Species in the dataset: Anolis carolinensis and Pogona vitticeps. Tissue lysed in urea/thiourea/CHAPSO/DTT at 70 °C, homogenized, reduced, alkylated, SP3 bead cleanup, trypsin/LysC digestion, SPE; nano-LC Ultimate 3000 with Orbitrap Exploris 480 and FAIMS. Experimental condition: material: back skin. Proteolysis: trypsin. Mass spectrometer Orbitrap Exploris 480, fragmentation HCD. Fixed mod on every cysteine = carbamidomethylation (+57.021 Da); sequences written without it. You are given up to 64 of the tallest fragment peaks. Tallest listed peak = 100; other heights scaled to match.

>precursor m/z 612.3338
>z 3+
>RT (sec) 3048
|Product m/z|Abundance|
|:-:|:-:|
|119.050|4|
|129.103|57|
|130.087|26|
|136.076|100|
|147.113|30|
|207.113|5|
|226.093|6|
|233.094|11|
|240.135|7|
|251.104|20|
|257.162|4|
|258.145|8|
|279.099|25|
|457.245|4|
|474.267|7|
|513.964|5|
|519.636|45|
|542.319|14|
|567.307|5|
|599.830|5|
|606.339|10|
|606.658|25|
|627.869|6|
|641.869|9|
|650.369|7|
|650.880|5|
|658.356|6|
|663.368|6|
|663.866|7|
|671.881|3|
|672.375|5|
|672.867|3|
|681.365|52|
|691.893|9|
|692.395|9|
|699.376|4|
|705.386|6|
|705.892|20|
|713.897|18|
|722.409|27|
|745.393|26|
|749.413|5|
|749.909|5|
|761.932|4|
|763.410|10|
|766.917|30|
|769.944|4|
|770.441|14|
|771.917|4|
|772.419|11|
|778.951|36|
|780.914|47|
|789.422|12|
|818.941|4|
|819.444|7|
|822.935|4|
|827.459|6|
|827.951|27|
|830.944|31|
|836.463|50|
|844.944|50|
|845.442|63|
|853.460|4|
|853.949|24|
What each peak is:
* 147.113 = y1+
* 474.267 = y4+
* 671.881 = y11++
* 722.409 = y12++
* 778.951 = y13++
* 519.636 = y13+++
* 836.463 = y14++
* 279.099 = b2+
* 567.307 = b9++
* 681.365 = b11++
* 745.393 = b12++
* 780.914 = b13++
* 844.944 = b14++
* 129.103 = y1-H2O+
* 130.087 = y1-NH3+
* 257.162 = y2-H2O+
* 258.145 = y2-NH3+
* 457.245 = y4-NH3+
* 663.368 = y11-NH3++
* 713.897 = y12-NH3++
* 769.944 = y13-H2O++
* 770.441 = y13-NH3++
* 827.459 = y14-H2O++
* 827.951 = y14-NH3++
* 771.917 = b13-H2O++
* 251.104 = a2+
* 606.658 = precursor-NH3+++
* 136.076 = Y immonium
* 663.866 = y11-NH3++ 13C
* 845.442 = b14++ 13C
Hits: {"YDITTLRNRIDQAQK": "99%"}
Precursor mass error: +5.4 ppm; Explained intensity: 72%; Bond coverage: 9 of 14